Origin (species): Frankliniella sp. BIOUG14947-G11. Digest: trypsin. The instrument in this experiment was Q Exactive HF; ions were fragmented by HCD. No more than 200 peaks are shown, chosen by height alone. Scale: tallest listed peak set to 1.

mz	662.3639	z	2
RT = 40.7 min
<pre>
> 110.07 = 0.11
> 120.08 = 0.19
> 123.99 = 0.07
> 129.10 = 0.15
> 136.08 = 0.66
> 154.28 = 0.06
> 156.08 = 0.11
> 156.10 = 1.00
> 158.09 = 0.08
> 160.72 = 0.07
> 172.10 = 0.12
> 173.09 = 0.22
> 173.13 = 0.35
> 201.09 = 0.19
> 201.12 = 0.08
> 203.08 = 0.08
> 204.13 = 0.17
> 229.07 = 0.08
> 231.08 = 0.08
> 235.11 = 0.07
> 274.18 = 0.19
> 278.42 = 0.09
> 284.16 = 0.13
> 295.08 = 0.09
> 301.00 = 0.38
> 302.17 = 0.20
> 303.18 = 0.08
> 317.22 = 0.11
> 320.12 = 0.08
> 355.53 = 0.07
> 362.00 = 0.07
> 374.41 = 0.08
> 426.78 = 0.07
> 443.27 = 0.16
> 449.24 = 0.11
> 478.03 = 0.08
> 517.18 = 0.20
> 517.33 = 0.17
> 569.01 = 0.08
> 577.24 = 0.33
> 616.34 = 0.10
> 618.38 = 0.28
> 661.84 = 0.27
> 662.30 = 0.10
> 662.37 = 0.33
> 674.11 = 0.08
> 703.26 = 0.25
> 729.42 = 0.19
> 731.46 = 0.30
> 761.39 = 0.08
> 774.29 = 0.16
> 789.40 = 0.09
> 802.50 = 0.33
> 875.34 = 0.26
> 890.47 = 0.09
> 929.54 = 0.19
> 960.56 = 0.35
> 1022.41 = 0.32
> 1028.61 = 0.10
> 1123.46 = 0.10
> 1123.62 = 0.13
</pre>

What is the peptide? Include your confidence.
#1 EAYGTAITK[+72.0211]IGK | 0.90

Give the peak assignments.
129.10 (y1-H2O), 136.08 (Y immonium), 173.09 (a2), 201.09 (b2), 204.13 (y2), 317.22 (y3), 443.27 (y8-H2O(2+)), 517.33 (y4), 618.38 (y5), 731.46 (y6), 802.50 (y7), 960.56 (y9), 1123.62 (y10)

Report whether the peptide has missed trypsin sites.
Zero missed sites.

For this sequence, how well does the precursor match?
Taking 662.3614 as the calculated m/z, the error equals +3.8 ppm.

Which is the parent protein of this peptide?
transketolase (LOC113216888, A0A6J1TID0, Frankliniella occidentalis), residues 323 to 334.

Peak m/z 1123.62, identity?
What appears at m/z 1123.62 is y10, namely the last 10 residues (YGTAITKIGK), charge 1+.